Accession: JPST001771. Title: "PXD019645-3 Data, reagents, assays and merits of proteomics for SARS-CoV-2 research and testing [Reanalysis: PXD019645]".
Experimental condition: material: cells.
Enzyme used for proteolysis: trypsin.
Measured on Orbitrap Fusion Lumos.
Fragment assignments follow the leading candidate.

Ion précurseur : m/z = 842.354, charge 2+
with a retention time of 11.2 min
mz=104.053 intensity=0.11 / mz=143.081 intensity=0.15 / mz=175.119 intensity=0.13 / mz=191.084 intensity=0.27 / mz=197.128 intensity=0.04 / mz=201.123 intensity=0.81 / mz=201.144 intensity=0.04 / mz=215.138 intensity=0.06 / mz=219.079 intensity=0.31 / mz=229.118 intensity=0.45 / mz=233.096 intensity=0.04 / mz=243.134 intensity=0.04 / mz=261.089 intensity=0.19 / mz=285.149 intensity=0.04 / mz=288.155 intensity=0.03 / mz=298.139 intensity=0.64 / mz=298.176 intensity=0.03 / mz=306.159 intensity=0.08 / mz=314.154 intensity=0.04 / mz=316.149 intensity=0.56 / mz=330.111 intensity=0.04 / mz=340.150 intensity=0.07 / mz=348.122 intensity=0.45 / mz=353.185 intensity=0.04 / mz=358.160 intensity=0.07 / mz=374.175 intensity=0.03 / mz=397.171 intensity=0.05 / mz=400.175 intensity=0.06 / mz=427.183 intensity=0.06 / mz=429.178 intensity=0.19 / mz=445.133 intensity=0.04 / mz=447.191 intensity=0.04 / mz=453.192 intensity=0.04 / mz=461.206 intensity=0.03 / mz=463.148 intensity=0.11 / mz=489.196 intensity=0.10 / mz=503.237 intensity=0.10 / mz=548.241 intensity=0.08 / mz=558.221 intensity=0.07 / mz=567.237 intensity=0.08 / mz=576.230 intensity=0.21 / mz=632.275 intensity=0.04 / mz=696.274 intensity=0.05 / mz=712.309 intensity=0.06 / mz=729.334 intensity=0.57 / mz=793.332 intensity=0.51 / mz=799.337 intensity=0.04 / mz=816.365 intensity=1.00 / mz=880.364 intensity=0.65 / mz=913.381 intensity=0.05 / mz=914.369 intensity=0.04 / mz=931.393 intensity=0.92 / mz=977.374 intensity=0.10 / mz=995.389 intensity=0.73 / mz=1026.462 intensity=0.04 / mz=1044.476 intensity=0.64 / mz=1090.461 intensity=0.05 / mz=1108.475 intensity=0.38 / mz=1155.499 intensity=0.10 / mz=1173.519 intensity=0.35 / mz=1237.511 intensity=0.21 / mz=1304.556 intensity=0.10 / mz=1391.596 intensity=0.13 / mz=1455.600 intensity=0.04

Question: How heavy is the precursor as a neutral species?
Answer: The neutral mass is 1682.693 Da, from (m/z − 1.00728) × 2.

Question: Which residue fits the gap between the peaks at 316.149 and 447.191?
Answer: The interval measures 131.042 and matches methionine (M), residue mass 131.040.

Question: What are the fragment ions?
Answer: y1 +R at 175.119, y2 +M at 306.159, y3 +M(ox) at 453.192, y4 +N at 567.237, y5 +E at 696.274, y6 +P at 793.332, y7 +S at 880.364, y8 +D at 995.389, y9 +I at 1108.475, y10 +E at 1237.511, y12 +SM at 1455.600, b2 +DI at 229.118, b3 +S at 316.149, b4 +M at 447.191, b5 +E at 576.230, y4-CH4SO at 503.237, y6-CH4SO at 729.334, y7-CH4SO at 816.365, y8-CH4SO at 931.393, y8-H2O at 977.374, y8-H2O++ at 489.196, y9-CH4SO at 1044.476, y9-H2O at 1090.461, y10-CH4SO at 1173.519, y11-CH4SO at 1304.556, y12-CH4SO at 1391.596, b3-H2O at 298.139, b4-H2O at 429.178, b5-H2O at 558.221, a2 at 201.123, a3 at 288.155, a5 at 548.241, int(SM-CO) at 191.084, int(EI-CO) at 215.138, int(SM) at 219.079, int(ME-CO) at 233.096, int(EI) at 243.134, int(ME) at 261.089, int(SME-H2O) at 330.111, int(EID-H2O) at 340.150, int(SME) at 348.122, int(EID) at 358.160, int(MEI) at 374.175, int(ISME) at 461.206, imm(M) at 104.053

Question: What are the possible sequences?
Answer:
* DISMEIDSPENM(ox)MR | 0.95
* DISMEIDSPENMM(ox)R | 0.05

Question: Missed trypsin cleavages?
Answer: There are none.